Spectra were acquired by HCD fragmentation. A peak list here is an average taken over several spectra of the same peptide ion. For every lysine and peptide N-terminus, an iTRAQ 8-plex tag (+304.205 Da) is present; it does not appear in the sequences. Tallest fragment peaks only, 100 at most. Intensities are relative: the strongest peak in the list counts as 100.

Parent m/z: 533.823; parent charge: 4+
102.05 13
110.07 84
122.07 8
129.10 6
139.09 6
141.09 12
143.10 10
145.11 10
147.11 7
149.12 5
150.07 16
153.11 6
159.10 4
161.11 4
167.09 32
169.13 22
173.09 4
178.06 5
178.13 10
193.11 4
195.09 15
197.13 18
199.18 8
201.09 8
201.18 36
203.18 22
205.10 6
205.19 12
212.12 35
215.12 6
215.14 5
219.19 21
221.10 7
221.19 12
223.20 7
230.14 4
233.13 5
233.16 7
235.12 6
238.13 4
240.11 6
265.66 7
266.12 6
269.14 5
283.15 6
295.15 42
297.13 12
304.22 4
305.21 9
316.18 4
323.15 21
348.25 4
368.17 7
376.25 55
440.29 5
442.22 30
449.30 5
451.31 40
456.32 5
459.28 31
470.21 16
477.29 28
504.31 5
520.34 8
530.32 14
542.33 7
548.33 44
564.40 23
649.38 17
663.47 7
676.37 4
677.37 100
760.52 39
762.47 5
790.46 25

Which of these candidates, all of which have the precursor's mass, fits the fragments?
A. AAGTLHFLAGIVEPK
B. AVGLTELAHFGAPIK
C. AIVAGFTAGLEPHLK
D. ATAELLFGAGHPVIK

Answer: D

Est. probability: 99%
Explained peaks: 677.37 = b4, 110.07 = immonium H, 376.25 = b1, 548.33 = b3, 451.31 = y1, 760.52 = y4, 167.09 = int GH-CO, 459.28 = b2-H2O, 477.29 = b2, 790.46 = b5, 564.40 = y2, 169.13 = int PV-CO, 323.15 = int GAGH, 197.13 = int PV, 649.38 = a4, 195.09 = int GH, 530.32 = b3-H2O, 102.05 = immonium E, 305.21 = whole tag, 201.09 = int AE, 520.34 = a3, 663.47 = y3, 235.12 = int HP, 266.12 = int AGH, 205.10 = int FG, 762.47 = a5, 449.30 = y5^2, 348.25 = a1, 173.09 = int TA